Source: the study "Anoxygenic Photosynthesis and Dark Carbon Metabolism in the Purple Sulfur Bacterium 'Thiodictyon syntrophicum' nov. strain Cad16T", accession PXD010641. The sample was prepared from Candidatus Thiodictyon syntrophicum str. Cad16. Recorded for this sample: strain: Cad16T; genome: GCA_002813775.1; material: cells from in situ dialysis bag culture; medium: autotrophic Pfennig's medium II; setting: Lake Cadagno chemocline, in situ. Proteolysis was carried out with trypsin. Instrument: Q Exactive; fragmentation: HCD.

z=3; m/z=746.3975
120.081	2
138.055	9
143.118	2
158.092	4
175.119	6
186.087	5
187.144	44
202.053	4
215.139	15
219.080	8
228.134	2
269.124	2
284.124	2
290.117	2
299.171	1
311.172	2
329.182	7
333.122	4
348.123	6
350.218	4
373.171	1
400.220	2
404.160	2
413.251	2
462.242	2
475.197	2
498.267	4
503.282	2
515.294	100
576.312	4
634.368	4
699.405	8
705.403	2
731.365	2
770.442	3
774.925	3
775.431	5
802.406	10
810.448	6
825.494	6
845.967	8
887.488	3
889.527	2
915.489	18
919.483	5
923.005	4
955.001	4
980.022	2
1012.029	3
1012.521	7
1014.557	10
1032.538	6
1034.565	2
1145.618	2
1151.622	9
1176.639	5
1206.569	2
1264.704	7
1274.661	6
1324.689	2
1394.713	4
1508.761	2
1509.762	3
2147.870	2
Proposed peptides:
- TLNAM(ox)AAGQVLHVIATDPGSVR 99%
Chemical formula: C95H161N29O31S | Error: +3.2 ppm | Explained intensity: 74% | Observed mass: 2236.171 Da | Order not shown by the fragments: T1-L2, G8-V10, T16-D17, P18-V21
Explained peaks:
158.092 y1-NH3
175.119 y1
186.087 internal-NA
187.144 a2
215.139 b2
228.134 internal-LN
290.117 internal-AM(ox)A
299.171 internal-LNA
311.172 b3-H2O
329.182 b3
333.122 internal-NAM(ox)
350.218 internal-VLH
400.220 b4
404.160 internal-NAM(ox)A
498.267 y5-NH3
515.294 y5
576.312 y11++
731.365 y7
774.925 y15++
775.431 y15++ M+1
802.406 y8
810.448 y16++
845.967 y17++
887.488 y18-CH4SO++
915.489 y9
919.483 y18++
923.005 y19-CH4SO++
955.001 y19++
980.022 y20-CH4SO++
1012.029 y20++
1014.557 y10
1151.622 y11
1264.704 y12
Likely interfering peptide: AM(ox)EIDFAPVLQDK (2+, m/z 746.87): b2 219.080, b3 348.123, y4 503.282, y6 699.405, y7 770.442, y9 1032.538, y10 1145.618, y11 1274.661